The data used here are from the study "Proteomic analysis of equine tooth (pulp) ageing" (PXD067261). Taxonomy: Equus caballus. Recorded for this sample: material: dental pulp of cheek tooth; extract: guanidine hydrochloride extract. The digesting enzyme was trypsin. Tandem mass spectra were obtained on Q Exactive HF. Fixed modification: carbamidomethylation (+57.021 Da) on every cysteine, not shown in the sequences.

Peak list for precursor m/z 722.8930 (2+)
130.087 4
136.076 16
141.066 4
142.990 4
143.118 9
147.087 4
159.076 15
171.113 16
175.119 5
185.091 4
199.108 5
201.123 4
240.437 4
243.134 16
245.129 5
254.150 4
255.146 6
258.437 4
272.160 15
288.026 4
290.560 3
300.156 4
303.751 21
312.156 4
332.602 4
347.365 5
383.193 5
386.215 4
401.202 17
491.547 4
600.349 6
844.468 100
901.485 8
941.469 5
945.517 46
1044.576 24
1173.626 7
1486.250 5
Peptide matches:
- TGLEVTPFITNPR: 0.99
Modified residues: none
Molecular formula: C65H105N17O20
Theoretical neutral mass: 1443.7722 Da
Matched intensity: 76%
Cleavages seen: 9 of 12
From protein: Aspartoacylase (ASPA, F6WMI4)
Residues: 55-67
Species: Equus caballus
Explained peaks: 141.066 b2-H2O; 143.118 internal GL-CO; 159.076 b2; 171.113 internal GL; 175.119 y1; 199.108 internal TP; 201.123 internal VT; 243.134 internal LE; 245.129 internal PF; 254.150 b3-H2O; 255.146 y2-NH3; 272.160 b3; 300.156 internal GLE; 383.193 b4-H2O; 386.215 y3; 401.202 b4; 600.349 y5; 844.468 y7; 945.517 y8; 1044.576 y9; 1173.626 b11